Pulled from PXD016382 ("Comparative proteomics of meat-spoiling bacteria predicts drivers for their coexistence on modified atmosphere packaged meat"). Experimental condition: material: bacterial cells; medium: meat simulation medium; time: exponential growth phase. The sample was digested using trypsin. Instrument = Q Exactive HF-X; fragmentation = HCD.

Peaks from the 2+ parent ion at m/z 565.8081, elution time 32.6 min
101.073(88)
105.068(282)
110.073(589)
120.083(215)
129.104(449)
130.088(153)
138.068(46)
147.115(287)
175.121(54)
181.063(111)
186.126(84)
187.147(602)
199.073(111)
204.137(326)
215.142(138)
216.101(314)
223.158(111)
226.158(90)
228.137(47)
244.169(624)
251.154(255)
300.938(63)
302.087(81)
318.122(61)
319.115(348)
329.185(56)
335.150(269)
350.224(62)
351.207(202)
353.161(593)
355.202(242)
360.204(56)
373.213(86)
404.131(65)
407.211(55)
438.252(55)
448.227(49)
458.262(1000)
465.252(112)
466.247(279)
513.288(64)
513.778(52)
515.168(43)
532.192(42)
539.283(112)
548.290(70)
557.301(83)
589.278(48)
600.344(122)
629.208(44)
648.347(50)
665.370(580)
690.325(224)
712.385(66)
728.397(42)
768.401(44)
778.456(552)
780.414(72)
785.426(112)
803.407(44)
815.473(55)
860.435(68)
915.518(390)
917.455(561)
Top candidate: SQHLVTNFGK [0.99]
Modified residues: none
Molecular formula: C50H79N15O15
Cleavages seen: 7 of 9
From protein: CDP-diacylglycerol--glycerol-3-phosphate 3-phosphatidyltransferase (pgsA, A0A9Q3XTU2)
Protein's organism: Leuconostoc gasicomitatum
Precursor neutral mass: 1129.602 Da
Order not fixed by the main ion series: S1-Q2, V5-T6
Annotation:
458.262 y(8)²⁺
353.161 b(3)
110.073 imm H
665.370 y(6)
778.456 y(7)
129.104 y(1)-H2O
915.518 y(8)
204.137 y(2)
216.101 b(2)
147.115 y(1)
466.247 b(4)
335.150 b(3)-H2O
251.154 internal-HL
120.083 imm F
351.207 y(3)
130.088 y(1)-NH3
465.252 y(4)
199.073 b(2)-NH3
223.158 internal-HL-CO
101.073 imm Q
186.126 y(2)-H2O
557.301 precursor-NH3²⁺
780.414 b(7)
548.290 b(5)-NH3
513.288 y(9)-H2O²⁺
350.224 internal-HLV
438.252 a(4)
513.778 y(9)-NH3²⁺
448.227 y(4)-NH3